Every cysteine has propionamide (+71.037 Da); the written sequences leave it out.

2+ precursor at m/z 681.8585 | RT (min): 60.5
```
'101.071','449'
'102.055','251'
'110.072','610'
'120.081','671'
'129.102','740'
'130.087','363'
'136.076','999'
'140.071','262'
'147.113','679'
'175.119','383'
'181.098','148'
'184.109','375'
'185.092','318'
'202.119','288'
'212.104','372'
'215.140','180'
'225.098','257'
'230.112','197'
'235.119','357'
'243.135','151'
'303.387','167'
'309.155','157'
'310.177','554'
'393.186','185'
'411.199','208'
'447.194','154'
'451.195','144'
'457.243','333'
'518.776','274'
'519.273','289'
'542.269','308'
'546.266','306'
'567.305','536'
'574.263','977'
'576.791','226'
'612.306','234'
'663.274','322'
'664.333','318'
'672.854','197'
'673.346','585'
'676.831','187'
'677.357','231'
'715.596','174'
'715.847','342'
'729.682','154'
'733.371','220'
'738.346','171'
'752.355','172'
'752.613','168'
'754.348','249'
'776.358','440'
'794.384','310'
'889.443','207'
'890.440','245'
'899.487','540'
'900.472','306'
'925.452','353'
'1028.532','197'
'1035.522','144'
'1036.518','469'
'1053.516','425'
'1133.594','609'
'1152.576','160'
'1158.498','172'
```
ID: QTPHSEIIFYK [99%]
Calculated monoisotopic mass: 1361.6980 Da
Explained intensity: 62%
Organism: Homo sapiens
Fragment annotation: {"y1": 147.113, "y2": 310.177, "y3": 457.243, "y7": 899.487, "y8 2+": 518.776, "y9": 1133.594, "y9 2+": 567.305, "b2": 230.112, "b9": 1053.516, "y1-H2O": 129.102, "y1-NH3": 130.087, "b2-H2O": 212.104, "b3-H2O": 309.155, "b4-NH3": 447.194, "b6-NH3": 663.274, "b7-NH3": 776.358, "b8-NH3": 889.443, "b9-H2O": 1035.522, "b9-NH3": 1036.518, "a1": 101.071, "a2": 202.119, "p-H2O 2+": 672.854, "p-NH3 2+": 673.346, "int EI-CO": 215.140, "int HS": 225.098, "int PH": 235.119, "int EI": 243.135, "int PHSE": 451.195, "int PHSEII": 677.357, "imm E": 102.055, "imm H": 110.072, "imm F": 120.081, "imm Y": 136.076, "y8 2+ 13C": 519.273}

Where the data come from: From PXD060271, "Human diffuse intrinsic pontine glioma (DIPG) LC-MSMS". Derived from Homo sapiens. Whole cell lysates pulled down with anti-Flag affinity gel; eluates run on SDS-PAGE, Coomassie-stained, all bands excised and in-gel digested; LC-MS/MS on Q Exactive HF; proteins searched against human UniProt at 1% FDR. For digestion, trypsin was used. The fragmentation method was HCD, and the measurements were made on Q Exactive HF.